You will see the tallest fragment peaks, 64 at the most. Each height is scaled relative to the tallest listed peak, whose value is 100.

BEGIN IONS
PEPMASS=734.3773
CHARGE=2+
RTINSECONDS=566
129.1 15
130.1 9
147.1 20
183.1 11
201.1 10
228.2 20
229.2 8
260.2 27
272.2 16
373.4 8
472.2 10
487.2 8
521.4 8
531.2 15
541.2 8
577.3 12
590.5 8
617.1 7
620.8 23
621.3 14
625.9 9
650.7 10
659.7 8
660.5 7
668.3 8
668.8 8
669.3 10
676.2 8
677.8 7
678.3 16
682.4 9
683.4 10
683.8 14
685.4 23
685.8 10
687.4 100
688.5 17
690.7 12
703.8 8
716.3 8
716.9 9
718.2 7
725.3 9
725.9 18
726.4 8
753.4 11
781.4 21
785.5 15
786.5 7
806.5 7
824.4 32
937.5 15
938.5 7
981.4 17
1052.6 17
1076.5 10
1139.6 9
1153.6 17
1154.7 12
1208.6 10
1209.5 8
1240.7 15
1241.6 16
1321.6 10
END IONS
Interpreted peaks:
687.4  y6
824.4  y7
260.2  y2
620.8  y11^2
781.4  b7
228.2  b2
147.1  y1
688.5  y6 iso1
1052.6  y9
1153.6  y10
531.2  b5
1240.7  y11
129.1  y1-18
937.5  y8
577.3  y10^2
1154.7  y10 iso1
753.4  a7
1208.6  b11
1321.6  b12
725.3  prec-18^2
1209.5  b11 iso1
677.8  y12^2
806.5  y7-18
938.5  y8 iso1
Suggested sequence: LNSTDIHPNSEIK [99%]
Modifications: none
Chemical formula: C62H102N18O23
Matched intensity: 52%
Bonds covered: 9 of 12
Species: Nitrosopumilus maritimus
Stretches of unproven order: P8-E11

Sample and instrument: Organism: Nitrosopumilus maritimus SCM1. Sample details: strain: SCM1; material: whole cells; medium: trace metal clean medium with 1 mM ammonia. Protease for the digest: trypsin. Data acquired on Orbitrap Fusion. Fragment m/z values are accurate only to about 0.5.